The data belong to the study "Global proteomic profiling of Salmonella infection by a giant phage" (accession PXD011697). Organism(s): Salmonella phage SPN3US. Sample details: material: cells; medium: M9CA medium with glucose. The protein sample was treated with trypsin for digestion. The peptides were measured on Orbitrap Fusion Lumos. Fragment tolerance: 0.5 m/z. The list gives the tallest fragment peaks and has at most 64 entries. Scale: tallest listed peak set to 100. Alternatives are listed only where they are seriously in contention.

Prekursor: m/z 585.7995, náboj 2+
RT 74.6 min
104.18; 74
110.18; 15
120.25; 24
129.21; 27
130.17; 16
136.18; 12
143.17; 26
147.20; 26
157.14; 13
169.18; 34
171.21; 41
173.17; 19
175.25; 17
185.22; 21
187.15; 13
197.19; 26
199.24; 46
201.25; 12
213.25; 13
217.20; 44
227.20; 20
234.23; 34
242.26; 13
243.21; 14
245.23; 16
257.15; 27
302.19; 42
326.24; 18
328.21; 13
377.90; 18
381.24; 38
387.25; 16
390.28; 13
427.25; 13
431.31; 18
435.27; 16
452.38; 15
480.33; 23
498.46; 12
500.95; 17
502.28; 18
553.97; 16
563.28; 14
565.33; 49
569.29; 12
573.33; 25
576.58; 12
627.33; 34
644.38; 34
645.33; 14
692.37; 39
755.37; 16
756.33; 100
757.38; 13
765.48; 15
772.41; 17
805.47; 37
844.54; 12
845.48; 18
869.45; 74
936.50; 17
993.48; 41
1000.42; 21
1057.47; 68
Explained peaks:
147.20: y1
234.23: y2
381.24: y3
480.33: y4
627.33: y5
756.33: y6
869.45: y7
435.27: y7 2+
1000.42: y8
500.95: y8 2+
1057.47: y9
171.21: b2
302.19: b3
129.21: y1-H2O
772.41: b7-H2O
143.17: a2
387.25: a4
104.18: imm. M
120.25: imm. F
757.38: y6 M+1
Candidate: LGMLEM(ox)VFSK (prob. 99%)
Mods: oxidation on M6; Chemical formula: C52H87N11O15S2; Precursor error: +1.7 ppm; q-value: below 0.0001; Residues the ladder does not order: none